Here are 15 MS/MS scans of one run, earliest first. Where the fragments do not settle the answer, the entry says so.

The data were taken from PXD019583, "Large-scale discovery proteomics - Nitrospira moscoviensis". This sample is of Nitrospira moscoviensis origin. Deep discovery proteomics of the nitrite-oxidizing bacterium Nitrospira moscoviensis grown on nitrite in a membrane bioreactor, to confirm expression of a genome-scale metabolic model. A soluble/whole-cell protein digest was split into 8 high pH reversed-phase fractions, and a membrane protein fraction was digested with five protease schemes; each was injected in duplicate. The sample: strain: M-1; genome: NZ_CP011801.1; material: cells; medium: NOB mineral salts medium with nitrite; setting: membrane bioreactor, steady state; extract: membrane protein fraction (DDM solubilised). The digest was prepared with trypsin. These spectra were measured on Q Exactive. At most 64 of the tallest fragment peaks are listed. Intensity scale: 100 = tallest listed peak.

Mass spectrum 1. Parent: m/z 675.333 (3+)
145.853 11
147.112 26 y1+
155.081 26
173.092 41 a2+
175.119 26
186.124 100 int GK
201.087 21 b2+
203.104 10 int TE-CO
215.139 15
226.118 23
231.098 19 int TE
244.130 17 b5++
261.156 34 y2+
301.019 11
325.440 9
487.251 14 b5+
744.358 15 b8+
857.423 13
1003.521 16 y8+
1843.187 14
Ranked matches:
1. AEGKTEAGFEESQREINK selected as M+1 (0.90)
Mods: none
Protein match: DNA-directed RNA polymerase subunit alpha (rpoA, A0A0K2G9L2)
Residues the ladder does not order: A1-E2, G3-T5, E6-G8, F9-E10, E11-I16

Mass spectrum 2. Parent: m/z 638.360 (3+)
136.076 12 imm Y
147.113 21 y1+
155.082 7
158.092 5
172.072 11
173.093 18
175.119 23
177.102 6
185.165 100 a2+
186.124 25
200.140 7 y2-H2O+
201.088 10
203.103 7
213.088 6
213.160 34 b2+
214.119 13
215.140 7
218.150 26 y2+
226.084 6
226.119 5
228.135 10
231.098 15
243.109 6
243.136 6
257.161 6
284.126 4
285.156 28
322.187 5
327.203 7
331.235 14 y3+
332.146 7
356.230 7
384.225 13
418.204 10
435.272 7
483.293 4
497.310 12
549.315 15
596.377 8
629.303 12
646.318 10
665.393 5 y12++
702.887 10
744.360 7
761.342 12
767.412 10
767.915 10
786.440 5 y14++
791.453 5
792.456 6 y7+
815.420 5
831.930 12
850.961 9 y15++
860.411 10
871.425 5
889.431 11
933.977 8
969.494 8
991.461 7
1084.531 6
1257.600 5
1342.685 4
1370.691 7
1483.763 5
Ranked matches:
1. VLENQANRPVYNALLAK (0.90)
Mods: none
Protein match: Ketol-acid reductoisomerase (NADP(+)) (ilvC, A0A0K2G8M2)
Residues the ladder does not order: V1-L2, N4-Q5, A6-V10, Y11-L14

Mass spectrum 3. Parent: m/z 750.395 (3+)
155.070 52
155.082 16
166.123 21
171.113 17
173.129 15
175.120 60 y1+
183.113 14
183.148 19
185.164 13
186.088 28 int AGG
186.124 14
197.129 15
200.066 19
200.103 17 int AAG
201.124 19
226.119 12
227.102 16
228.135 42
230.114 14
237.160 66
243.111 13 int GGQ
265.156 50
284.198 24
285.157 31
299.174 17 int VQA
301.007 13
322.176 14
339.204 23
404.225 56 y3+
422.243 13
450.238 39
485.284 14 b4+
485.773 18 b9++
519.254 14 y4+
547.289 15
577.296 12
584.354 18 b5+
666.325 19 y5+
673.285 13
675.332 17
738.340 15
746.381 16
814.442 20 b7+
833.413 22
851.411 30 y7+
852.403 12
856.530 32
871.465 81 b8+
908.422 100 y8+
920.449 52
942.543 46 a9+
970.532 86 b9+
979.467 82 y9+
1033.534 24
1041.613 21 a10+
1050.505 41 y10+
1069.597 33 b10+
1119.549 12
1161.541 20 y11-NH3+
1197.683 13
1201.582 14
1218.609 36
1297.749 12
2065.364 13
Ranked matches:
1. TRQVVTEGVVQAAGGQFDTQR selected as M+2 (0.99)
Mods: none
Protein match: Putative TonB-dependent receptor (NITMOv2_0566, A0A0K2G8T2)
Residues the ladder does not order: T1-V4, T6-E7, G15-Q16, T19-Q20

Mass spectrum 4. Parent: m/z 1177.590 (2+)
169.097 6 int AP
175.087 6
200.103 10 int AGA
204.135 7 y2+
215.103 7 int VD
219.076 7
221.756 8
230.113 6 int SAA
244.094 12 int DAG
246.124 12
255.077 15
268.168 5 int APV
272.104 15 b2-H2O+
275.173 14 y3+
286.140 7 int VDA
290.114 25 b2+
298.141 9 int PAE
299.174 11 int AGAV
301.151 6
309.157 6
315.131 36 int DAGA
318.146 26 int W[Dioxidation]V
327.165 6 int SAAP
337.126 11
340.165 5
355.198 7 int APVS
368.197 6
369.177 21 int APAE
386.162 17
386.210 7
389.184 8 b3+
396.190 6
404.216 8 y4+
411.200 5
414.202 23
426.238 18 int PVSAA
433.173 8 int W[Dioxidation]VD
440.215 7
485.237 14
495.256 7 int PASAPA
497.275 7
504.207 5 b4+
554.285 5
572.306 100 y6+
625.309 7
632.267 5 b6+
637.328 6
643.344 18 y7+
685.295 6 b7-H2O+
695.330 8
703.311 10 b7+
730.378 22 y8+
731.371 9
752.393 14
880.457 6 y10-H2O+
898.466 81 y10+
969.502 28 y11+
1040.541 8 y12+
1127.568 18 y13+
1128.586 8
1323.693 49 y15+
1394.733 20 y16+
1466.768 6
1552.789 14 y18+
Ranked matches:
1. AW[Dioxidation]VDAGAVSAAPVSAAPASAPAEAGK (0.90)
Mods: dioxidation on W2
Protein match: Putative Cytochrome c (NITMOv2_0731, A0A0K2G980)
Residues the ladder does not order: A1-W2, A5-G6, S9-A10, P12-V13, P17-A18, P21-A22, G25-K26

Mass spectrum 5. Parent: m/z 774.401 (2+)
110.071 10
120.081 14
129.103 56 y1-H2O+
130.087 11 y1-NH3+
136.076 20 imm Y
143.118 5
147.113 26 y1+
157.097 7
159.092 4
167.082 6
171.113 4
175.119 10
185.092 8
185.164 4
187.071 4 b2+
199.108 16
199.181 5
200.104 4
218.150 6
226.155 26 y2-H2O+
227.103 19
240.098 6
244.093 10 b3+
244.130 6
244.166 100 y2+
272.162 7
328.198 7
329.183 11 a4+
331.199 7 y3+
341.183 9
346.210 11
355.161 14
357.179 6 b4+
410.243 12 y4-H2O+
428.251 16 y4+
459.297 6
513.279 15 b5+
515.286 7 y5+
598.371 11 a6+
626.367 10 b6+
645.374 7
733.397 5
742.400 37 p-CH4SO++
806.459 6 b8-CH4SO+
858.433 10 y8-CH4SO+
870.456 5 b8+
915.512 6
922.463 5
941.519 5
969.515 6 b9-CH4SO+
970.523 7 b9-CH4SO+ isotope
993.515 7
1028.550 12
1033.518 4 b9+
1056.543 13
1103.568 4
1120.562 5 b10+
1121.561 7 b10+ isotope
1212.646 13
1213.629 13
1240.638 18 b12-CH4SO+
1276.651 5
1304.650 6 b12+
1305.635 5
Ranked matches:
1. [Formyl]-SAGIRIPM[Oxidation]YSPSPK (0.85)
Mods: formylation on the N-terminus and oxidation on M8
Protein match: Glutamine synthetase (glnA, A0A0K2G9R8)
Residues the ladder does not order: S1-A2, P7-M8

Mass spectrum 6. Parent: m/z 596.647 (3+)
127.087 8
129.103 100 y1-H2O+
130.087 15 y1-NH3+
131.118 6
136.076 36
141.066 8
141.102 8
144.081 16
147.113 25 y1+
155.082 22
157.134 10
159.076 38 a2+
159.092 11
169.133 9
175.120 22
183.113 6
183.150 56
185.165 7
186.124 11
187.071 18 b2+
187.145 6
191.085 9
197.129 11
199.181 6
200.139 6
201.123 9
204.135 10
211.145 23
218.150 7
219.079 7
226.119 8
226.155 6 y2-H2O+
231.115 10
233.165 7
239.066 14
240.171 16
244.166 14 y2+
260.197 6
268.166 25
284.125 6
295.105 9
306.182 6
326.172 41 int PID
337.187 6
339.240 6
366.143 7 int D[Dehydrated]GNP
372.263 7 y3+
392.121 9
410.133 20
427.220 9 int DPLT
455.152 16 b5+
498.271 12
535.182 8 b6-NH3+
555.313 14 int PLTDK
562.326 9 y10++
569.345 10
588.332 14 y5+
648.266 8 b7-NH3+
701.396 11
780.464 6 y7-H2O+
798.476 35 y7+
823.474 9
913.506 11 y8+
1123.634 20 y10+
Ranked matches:
1. DAD[Dehydrated]GNPLPIDPLTDKPK (0.80)

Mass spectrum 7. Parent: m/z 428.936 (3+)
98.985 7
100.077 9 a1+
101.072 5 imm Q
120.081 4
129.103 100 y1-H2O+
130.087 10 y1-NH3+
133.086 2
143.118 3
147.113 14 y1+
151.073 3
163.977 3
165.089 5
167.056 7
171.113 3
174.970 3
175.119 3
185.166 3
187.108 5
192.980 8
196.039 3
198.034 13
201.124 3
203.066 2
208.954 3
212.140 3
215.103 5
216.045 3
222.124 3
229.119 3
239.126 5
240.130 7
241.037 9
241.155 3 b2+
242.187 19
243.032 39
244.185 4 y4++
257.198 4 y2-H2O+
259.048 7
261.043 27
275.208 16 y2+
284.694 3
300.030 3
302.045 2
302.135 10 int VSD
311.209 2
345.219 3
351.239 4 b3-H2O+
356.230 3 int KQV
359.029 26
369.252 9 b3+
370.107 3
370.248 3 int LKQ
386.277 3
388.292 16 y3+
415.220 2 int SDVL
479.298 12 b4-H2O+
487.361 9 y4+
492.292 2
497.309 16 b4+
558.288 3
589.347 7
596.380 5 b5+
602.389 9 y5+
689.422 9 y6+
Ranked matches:
1. [Formyl]-VLKQVSDVLKK (0.85)
Mods: formylation on the N-terminus
Protein match: OmpA-like domain-containing protein (NITMOv2_2507, A0A0K2GD97)
Residues the ladder does not order: V1-L2

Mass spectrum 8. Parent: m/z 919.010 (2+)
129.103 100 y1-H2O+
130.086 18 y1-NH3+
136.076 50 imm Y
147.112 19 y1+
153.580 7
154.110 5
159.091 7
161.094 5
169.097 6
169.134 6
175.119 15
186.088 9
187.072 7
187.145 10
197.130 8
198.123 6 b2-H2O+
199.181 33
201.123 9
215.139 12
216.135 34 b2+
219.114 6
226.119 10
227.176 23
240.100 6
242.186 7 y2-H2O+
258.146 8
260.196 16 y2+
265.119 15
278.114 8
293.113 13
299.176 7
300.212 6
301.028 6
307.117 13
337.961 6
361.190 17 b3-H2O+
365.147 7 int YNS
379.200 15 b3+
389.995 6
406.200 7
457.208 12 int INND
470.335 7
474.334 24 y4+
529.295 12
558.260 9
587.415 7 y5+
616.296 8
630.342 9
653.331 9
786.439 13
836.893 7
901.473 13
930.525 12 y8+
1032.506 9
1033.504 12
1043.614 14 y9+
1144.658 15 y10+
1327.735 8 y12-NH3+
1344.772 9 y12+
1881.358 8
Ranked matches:
1. SKYNSLTINNDITLLK (0.99)
Mods: none
Protein match: Chymotrypsinogen A (P00766)
Residues the ladder does not order: S1-K2, S5-L6, N9-D11, T13-L14

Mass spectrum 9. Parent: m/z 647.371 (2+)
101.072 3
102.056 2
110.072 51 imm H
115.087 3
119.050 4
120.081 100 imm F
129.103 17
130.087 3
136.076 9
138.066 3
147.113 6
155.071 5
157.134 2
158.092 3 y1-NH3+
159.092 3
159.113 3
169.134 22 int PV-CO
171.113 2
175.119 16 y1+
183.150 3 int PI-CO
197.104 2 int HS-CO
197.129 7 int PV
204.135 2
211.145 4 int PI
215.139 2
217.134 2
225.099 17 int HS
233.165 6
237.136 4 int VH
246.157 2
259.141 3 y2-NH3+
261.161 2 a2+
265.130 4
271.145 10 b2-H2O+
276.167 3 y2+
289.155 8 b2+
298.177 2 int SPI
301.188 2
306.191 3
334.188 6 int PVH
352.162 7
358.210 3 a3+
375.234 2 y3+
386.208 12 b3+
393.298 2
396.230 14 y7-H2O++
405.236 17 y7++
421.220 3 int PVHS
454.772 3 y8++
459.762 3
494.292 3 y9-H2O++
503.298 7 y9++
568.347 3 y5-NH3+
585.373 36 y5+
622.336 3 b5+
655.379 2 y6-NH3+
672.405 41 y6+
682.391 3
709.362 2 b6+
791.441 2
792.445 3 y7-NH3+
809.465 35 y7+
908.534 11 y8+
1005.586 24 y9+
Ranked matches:
1. [Formyl]-IFPVHSPIVTR (0.90)
Mods: formylation on the N-terminus
Protein match: Large ribosomal subunit protein bL19 (rplS, A0A0K2GG95)
Residues the ladder does not order: I1-F2, P7-I8

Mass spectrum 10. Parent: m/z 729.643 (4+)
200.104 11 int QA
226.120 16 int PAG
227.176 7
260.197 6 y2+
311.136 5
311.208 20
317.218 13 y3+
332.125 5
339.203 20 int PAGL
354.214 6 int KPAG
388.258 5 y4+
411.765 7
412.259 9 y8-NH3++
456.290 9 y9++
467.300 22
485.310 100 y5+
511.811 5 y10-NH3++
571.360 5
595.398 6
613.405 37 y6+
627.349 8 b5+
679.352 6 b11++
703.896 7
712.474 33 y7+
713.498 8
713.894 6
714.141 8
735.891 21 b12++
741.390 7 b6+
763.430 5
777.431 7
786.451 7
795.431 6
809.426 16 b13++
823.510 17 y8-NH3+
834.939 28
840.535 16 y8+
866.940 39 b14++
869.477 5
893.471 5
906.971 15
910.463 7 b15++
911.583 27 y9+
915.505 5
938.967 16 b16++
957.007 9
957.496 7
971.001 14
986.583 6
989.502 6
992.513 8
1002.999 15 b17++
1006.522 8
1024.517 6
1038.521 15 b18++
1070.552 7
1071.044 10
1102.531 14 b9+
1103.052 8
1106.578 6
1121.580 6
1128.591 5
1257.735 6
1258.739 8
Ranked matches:
1. [Formyl]-DRLTINM[Oxidation]VDRVLFDSGQAQVKPAGLK (0.60)
2. DRLT[Formyl]INM[Oxidation]VDRVLFDSGQAQVKPAGLK (0.10)

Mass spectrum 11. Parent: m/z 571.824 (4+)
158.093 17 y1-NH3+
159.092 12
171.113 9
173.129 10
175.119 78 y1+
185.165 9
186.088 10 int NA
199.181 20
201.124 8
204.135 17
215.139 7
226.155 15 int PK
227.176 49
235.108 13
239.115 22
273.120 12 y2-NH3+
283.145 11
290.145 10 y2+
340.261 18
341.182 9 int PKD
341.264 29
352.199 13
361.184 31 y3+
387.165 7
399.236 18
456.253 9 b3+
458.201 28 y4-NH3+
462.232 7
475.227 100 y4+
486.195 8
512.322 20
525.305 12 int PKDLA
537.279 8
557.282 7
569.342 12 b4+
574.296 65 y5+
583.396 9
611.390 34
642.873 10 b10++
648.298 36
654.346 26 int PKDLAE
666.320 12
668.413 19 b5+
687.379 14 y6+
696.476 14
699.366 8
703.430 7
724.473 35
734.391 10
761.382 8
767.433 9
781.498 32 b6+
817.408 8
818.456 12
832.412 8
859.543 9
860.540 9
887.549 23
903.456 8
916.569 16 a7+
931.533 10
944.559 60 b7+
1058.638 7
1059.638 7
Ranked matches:
1. [Carbamidomethyl]-RIEIVLYPKDLAEIVNADR (0.40)
2. RIEIVLYPK[Carbamidomethyl]DLAEIVNADR (0.20)
3. RIEIVLYPKD[Carbamidomethyl]LAEIVNADR (0.05)

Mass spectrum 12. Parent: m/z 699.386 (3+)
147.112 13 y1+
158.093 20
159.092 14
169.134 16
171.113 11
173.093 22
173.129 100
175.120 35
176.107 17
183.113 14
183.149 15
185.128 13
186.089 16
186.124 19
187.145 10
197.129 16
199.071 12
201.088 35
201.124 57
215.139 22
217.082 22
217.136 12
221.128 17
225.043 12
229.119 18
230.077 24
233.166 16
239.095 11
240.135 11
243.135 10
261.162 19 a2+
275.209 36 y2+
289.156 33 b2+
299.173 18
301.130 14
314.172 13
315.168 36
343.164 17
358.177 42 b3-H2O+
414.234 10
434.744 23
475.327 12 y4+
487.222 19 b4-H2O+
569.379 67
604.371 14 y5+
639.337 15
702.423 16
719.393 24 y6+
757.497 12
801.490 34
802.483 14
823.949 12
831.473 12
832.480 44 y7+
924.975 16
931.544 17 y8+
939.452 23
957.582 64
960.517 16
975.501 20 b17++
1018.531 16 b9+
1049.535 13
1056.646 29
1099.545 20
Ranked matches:
1. [Formyl]-FISELTGKNFVLDETVKK (0.80)

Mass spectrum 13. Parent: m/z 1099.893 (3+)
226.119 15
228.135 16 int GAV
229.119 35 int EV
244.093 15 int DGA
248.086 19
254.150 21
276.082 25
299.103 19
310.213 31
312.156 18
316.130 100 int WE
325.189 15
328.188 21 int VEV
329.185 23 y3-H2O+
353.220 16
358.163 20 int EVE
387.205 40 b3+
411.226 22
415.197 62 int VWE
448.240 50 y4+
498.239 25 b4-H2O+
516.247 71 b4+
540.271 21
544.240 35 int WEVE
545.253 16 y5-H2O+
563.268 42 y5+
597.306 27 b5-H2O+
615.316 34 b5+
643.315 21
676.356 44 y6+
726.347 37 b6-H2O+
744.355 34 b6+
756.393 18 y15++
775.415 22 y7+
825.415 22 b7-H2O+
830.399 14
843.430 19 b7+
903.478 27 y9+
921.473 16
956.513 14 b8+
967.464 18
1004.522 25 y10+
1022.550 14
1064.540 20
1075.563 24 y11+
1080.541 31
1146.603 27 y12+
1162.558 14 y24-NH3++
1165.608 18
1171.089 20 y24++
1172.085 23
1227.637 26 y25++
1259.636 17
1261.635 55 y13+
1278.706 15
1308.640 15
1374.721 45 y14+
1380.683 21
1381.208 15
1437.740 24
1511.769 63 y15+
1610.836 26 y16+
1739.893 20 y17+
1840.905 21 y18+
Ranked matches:
1. TVWEVEVLGTDGAVTEVHIDAATGAVIDTEAK selected as M+1 (0.99)
Mods: none
Protein match: PepSY domain-containing protein (NITMOv2_3764, A0A0K2GGR9)
Residues the ladder does not order: T1-W3, G9-V14, G24-A25, T29-K32

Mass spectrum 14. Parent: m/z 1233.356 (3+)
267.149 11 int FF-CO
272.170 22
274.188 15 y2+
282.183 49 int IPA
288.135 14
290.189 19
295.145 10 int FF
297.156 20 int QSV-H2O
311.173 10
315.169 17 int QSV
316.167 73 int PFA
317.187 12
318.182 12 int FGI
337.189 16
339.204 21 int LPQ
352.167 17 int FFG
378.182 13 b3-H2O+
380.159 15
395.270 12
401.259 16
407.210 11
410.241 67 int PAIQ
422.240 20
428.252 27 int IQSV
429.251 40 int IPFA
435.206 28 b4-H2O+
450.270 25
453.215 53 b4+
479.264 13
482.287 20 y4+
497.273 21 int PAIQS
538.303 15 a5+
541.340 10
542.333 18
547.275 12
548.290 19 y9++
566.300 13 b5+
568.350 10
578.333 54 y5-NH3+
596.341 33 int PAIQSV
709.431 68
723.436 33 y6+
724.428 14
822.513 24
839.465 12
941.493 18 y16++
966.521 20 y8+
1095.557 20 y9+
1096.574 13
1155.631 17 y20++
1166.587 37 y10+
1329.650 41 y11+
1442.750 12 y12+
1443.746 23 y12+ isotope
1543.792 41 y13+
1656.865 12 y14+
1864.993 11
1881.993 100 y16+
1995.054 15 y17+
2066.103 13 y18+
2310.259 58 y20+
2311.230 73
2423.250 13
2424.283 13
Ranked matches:
1. TFFGIPAIQSVIIPFALPQLTLYAEQDQLAHVR selected as M+1 (0.98)
Mods: none
Protein match: Uncharacterized protein (NITMOv2_2506, A0A0K2GDK2)
Residues the ladder does not order: T1-G4, P6-I13, P14-F15, P18-Q19, Q26-D27, Q28-L29, A30-H31, V32-R33

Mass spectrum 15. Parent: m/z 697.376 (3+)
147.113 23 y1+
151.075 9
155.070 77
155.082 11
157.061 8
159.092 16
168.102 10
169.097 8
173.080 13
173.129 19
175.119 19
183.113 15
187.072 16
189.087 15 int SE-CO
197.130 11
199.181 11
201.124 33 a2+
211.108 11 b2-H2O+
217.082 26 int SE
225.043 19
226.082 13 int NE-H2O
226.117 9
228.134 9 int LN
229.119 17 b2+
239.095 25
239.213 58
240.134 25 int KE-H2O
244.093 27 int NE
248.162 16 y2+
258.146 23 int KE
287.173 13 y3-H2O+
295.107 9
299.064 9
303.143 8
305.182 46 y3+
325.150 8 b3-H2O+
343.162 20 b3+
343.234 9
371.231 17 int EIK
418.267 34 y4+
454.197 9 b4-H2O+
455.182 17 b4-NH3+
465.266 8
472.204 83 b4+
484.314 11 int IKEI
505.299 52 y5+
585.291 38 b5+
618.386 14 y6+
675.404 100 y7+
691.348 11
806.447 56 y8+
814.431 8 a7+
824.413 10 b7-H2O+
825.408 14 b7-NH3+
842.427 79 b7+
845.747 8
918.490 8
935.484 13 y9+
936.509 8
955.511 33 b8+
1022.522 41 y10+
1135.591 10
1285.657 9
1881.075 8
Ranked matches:
1. [Formyl]-SLNEIKEILSEMGLSLGTK (0.85)
Mods: formylation on the N-terminus
Protein match: DNA-directed RNA polymerase subunit alpha (rpoA, A0A0K2G9L2)
Residues the ladder does not order: S1-L2, K6-E7